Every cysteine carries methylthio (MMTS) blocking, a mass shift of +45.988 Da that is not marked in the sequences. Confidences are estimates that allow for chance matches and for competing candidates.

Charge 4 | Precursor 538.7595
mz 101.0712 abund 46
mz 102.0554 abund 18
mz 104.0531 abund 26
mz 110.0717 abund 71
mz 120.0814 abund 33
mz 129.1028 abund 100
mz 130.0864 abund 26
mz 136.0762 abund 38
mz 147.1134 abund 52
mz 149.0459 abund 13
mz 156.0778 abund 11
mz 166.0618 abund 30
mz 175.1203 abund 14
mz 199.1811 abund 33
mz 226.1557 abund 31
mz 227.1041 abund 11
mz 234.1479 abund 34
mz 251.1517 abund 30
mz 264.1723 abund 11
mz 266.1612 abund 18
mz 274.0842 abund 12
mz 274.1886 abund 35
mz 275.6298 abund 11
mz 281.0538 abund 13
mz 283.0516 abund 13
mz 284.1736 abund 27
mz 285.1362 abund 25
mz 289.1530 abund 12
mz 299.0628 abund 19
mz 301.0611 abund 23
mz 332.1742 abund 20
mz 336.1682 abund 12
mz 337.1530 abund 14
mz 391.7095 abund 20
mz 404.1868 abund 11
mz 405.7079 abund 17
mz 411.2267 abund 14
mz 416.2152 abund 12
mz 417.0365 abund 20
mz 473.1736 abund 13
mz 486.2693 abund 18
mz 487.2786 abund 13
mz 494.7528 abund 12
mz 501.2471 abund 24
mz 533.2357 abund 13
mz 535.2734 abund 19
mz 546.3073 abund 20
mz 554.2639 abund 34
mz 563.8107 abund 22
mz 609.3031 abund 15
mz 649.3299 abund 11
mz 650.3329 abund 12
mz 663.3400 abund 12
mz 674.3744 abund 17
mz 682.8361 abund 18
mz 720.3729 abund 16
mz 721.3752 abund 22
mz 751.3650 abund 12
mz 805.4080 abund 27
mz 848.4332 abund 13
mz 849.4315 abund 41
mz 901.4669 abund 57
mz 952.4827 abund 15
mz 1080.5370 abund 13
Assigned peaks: 147.11 (y1); 901.47 (y8); 563.81 (y10++); 751.37 (y13++); 501.25 (y13+++); 554.26 (b4); 129.10 (y1-H2O); 130.09 (y1-NH3); 227.10 (b2-NH3); 473.17 (int(PEMD)); 102.06 (immonium E); 104.05 (immonium M); 120.08 (immonium F); 136.08 (immonium Y)
Likeliest peptide: DKFYPEMDPKPDSNVEIK
Posterior probability: 90%
Formula: C96H146N22O32S
Theoretical neutral mass: 2151.0194 Da
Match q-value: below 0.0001
Source protein: Homocitrate dehydratase, mitochondrial (ACO2, P39533)
Protein positions: 544-561
Species: Saccharomyces cerevisiae
Neutral mass: 2151.009 Da

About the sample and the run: Sample: Saccharomyces cerevisiae. Recorded for this sample: material: mitochondria; method: Orbitrap Exploris 480, DDA positive mode. Digested with trypsin.